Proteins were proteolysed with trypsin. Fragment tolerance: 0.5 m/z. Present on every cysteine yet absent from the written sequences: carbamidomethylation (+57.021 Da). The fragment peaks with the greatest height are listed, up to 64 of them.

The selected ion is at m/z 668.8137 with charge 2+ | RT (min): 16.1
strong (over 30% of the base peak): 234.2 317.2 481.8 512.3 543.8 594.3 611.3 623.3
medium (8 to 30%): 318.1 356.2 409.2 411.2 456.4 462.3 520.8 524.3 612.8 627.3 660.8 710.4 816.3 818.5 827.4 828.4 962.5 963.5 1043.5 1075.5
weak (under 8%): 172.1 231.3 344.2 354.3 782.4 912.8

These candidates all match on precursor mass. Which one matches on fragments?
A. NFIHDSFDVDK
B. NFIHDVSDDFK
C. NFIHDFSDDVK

Candidate B. b and y ions matched to peaks: 8 for A, 10 for B and 7 for C.

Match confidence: 99%
Ions assigned: {"481.8": "y8^2+", "611.3": "y5", "234.2": "a2", "594.3": "y5-NH3", "512.3": "b4", "710.4": "y6", "1075.5": "y9", "524.3": "y4", "627.3": "b5", "409.2": "y3", "962.5": "y8", "1043.5": "b9"}